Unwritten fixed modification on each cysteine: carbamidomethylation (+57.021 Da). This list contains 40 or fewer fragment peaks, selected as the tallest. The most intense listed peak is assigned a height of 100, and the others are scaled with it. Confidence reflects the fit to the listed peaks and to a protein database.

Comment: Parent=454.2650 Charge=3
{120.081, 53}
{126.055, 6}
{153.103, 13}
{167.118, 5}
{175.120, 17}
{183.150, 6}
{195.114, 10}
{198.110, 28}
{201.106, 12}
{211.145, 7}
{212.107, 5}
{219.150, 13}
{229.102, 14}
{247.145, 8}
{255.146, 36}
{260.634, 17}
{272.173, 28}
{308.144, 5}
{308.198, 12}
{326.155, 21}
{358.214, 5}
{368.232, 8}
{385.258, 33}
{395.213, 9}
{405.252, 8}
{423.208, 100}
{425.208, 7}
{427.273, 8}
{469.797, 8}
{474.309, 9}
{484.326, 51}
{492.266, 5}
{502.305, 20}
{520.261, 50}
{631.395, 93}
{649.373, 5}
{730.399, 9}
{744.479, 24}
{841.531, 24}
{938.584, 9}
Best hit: PMPPPPLFVLPR
Probability: 99%
Mods: none
Molecular formula: C67H105N15O13S
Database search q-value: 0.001
Source protein: Fetuin-B (FETUB, A0A6J2CI66)
Location: 22-33
Neutral mass: 1359.773 Da
Order taken from the database: P1-M2
Annotation: y1 175.120 | y2 272.173 | y3 385.258 | y4 484.326 | y5 631.395 | y6 744.479 | y7 841.531 | y8 938.584 | y8++ 469.797 | b2 229.102 | b3 326.155 | b4 423.208 | b5 520.261 | b7 730.399 | y2-NH3 255.146 | y3-NH3 368.232 | b3-H2O 308.144 | a2 201.106 | a4 395.213 | a5 492.266 | int. PP-CO 167.118 | int. PL-CO 183.150 | int. PP 195.114 | int. PL 211.145 | int. FV-CO 219.150 | int. FV 247.145 | int. PPL 308.198 | int. PLF 358.214 | int. PPPL 405.252 | int. PPPPL 502.305 | int. PPPPLF 649.373 | immonium F 120.081

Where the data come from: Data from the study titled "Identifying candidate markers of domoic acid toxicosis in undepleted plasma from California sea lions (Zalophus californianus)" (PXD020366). The sample was obtained from Zalophus californianus. The protease here was trypsin. Data were collected on Orbitrap Fusion Lumos.